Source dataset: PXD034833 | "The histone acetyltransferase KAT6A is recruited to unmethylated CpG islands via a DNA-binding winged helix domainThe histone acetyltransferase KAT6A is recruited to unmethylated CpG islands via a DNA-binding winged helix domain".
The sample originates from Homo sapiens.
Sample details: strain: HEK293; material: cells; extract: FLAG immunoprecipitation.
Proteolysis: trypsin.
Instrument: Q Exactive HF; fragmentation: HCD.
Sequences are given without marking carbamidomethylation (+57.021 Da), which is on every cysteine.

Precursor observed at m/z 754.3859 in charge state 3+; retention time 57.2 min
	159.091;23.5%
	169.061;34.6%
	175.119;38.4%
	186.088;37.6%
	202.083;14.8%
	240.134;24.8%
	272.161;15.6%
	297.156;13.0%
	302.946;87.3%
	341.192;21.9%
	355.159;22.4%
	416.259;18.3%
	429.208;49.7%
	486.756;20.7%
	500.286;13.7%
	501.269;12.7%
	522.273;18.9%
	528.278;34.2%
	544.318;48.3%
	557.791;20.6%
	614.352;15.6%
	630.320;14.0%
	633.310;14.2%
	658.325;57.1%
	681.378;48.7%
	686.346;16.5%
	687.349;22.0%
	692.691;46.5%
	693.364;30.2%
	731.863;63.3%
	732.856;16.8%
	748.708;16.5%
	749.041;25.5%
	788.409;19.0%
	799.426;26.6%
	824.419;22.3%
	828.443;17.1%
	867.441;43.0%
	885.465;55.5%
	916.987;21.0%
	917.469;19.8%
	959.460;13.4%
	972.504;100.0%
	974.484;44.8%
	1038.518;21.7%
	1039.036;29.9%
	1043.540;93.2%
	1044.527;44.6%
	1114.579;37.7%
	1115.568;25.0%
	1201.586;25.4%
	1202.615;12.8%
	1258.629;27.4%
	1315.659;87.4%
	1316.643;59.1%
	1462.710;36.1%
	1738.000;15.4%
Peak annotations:
| m/z | ion |
|---|---|
| 175.119 | y1 +R |
| 416.259 | y3 +QL |
| 544.318 | y4 +Q |
| 681.378 | y5 +H |
| 341.192 | y5++ |
| 828.443 | y6 +F |
| 885.465 | y7 +G |
| 972.504 | y8 +S |
| 486.756 | y8++ |
| 1043.540 | y9 +A |
| 522.273 | y9++ |
| 1114.579 | y10 +A |
| 557.791 | y10++ |
| 1201.586 | y11 +S |
| 1258.629 | y12 +G |
| 1315.659 | y13 +G |
| 658.325 | y13++ |
| 1462.710 | y14 +F |
| 731.863 | y14++ |
| 788.409 | y15++ +L |
| 867.441 | y17++ +SA |
| 916.987 | y18++ +V |
| 974.484 | y19++ +D |
| 1038.518 | y20++ +K |
| 692.691 | y20+++ |
| 186.088 | b2 +GQ |
| 429.208 | b4 +KD |
| 528.278 | b5 +V |
| 686.346 | b7 +SA |
| 799.426 | b8 +L |
| 169.061 | b2-NH3 |
| 297.156 | b3-NH3 |
| 500.286 | a5 |
| 748.708 | precursor-NH3+++ |
| 202.083 | int GGS |
| 272.161 | int SAL |
| 749.041 | precursor-NH3+++ iso1 |
Peptide candidates: {"GQKDVSALFGGSAASGFHQQLR": "near certain, 99%"}
Taxon: Homo sapiens; Observed mass: 2260.136 Da; Order not shown by the fragments: G1-Q2, S6-A7, Q20-L21